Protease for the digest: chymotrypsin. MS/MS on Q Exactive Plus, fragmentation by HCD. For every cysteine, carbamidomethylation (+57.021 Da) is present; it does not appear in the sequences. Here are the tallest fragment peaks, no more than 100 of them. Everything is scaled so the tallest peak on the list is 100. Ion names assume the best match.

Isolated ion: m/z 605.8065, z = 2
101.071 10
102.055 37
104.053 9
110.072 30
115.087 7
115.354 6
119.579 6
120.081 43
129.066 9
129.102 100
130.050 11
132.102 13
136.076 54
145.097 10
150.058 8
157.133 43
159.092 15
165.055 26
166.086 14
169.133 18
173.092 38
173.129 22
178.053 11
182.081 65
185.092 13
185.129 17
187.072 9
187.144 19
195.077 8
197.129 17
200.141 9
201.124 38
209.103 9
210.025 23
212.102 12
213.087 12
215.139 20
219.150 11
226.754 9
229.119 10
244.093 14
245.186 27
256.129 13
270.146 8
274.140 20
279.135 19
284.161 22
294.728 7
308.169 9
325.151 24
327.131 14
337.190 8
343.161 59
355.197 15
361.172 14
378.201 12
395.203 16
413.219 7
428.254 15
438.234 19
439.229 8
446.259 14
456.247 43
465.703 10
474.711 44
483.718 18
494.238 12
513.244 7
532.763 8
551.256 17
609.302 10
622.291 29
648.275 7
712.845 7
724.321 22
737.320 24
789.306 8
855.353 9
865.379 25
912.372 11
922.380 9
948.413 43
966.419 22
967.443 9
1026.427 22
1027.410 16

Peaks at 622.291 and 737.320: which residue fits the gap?
The separation is 115.029, consistent with aspartate (D) at residue mass 115.027.

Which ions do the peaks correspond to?
- y1 +L, 132.102
- y2 +L, 245.186
- b2 +HA, 209.103
- b3 +V, 308.169
- b5 +GE, 494.238
- b6 +G, 551.256
- b7 +A, 622.291
- b8 +D, 737.320
- b9 +Q, 865.379
- b10 +T, 966.419
- b10²⁺, 483.718
- b10-H2O, 948.413
- b10-H2O²⁺, 474.711
- immonium Q, 101.071
- immonium E, 102.055
- immonium H, 110.072

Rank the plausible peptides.
#1 HAVGEGADQTLL (very strong, 99%)

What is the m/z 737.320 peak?
m/z 737.320 is identified as b8, representing the first 8 residues (HAVGEGAD), charge 1+.

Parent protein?
Unconventional myosin-Ie (MYO1E, Q12965), residues 471 to 482.

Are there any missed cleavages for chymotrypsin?
1: after L11.

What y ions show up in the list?
y1 and y2.